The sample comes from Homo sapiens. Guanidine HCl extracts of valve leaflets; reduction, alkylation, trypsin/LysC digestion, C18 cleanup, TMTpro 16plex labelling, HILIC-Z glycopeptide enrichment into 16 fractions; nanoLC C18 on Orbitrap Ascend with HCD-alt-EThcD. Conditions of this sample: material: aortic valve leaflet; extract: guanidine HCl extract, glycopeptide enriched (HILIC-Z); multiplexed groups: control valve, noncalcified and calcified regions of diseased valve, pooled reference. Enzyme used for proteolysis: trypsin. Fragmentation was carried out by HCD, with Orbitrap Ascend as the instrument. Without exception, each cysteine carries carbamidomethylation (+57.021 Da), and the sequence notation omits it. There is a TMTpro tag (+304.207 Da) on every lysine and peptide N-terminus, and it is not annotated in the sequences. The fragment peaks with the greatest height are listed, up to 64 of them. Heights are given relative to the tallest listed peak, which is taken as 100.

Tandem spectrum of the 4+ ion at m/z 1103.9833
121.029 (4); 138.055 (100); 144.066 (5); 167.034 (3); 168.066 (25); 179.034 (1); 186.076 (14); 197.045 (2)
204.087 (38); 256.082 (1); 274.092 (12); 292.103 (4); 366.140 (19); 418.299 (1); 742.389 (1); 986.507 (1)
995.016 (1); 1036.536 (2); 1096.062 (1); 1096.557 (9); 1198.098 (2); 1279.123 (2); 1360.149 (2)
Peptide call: no reliable match